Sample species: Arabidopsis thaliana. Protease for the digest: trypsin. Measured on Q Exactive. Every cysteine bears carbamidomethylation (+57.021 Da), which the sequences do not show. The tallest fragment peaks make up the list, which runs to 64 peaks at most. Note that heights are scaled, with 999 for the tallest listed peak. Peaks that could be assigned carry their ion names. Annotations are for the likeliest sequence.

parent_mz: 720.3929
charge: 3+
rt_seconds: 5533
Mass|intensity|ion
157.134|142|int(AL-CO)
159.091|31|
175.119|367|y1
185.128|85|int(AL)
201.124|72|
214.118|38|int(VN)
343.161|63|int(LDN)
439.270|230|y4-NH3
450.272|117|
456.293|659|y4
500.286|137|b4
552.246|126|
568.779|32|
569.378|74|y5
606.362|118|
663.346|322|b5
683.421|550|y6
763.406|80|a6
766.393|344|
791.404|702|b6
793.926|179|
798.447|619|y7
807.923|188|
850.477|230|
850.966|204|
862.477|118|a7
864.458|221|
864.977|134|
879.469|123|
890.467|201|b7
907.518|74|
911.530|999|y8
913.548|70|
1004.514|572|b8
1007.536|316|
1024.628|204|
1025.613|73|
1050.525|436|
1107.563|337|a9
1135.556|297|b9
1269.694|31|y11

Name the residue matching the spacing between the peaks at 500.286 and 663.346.
A difference of 163.060 is observed; it matches tyrosine (Y), residue mass 163.063.

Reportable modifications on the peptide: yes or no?
The answer is no.

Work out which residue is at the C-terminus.
R (arginine).

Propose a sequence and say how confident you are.
TRELYQVNMILDNLPALR, high, 99%

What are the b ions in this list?
b4, b5, b6, b7, b8 and b9.